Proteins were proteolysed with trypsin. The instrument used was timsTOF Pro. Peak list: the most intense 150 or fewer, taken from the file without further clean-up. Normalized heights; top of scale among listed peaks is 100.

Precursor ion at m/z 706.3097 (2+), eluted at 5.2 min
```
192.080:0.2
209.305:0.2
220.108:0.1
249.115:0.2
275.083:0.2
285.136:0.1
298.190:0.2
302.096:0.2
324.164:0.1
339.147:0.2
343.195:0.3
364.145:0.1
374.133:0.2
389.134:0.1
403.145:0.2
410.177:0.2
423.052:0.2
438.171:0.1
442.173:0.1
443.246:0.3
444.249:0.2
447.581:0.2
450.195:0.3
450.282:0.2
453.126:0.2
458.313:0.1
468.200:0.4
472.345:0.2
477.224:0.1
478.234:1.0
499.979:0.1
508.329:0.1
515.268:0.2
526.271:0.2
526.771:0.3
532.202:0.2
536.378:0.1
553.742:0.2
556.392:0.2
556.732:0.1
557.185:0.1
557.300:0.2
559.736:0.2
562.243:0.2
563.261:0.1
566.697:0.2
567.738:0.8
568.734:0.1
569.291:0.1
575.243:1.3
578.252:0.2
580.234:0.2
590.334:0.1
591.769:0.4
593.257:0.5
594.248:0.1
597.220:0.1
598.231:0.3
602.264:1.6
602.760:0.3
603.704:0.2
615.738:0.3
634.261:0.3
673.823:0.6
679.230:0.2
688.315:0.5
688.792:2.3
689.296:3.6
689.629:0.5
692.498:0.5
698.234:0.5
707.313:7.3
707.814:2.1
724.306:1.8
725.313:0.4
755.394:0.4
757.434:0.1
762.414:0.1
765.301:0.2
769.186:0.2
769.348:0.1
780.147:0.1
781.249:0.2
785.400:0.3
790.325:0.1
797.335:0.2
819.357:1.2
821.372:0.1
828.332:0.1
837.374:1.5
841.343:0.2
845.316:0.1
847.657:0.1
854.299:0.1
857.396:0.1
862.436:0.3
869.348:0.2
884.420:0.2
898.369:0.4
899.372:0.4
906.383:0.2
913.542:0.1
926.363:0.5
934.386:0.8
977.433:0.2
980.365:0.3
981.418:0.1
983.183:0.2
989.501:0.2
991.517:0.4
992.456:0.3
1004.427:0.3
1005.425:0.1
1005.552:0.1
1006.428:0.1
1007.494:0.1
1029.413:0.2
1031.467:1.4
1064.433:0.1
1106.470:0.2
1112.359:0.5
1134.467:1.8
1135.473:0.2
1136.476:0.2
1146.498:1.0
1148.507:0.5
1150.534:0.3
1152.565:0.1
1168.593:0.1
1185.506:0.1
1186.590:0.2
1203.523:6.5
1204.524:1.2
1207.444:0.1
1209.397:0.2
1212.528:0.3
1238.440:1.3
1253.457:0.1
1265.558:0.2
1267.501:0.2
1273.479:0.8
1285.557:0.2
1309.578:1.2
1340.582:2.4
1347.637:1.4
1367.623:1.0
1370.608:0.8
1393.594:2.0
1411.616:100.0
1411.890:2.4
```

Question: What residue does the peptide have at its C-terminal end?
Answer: Residue: lysine (K).

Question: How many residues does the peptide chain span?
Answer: It contains 13 residues.

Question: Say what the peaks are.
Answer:
- 478.234: y4
- 593.257: y5 +D
- 724.306: y6 +M
- 1031.467: y9 +GHI
- 1146.498: y10 +N[Deamidated]
- 1203.523: y11 +G
- 602.264: y11^2
- 1340.582: y12 +H
- 438.171: b5
- 575.243: b6 +H
- 688.315: b7 +I
- 819.357: b8 +M
- 410.177: b8^2
- 934.386: b9 +D
- 1134.467: b11 +AE
- 567.738: b11^2
- 1185.506: y11-H2O
- 1106.470: a11
- 1411.616: precursor
- 602.760: y11^2 iso1
- 725.313: y6 iso1
- 1135.473: b11 iso1
- 1136.476: b11 iso2
- 1204.524: y11 iso1

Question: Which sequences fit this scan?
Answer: AHGN[Deamidated]GHIMDAEMK
Confidence: 99%
Lower-ranked matches: none found

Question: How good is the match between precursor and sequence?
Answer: The calculated m/z equals 706.3083; accordingly, the error equals +2.0 ppm.

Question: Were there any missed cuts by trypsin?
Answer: Missed sites: 0.

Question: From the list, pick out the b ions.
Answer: b5, b6, b7, b8, b9 and b11.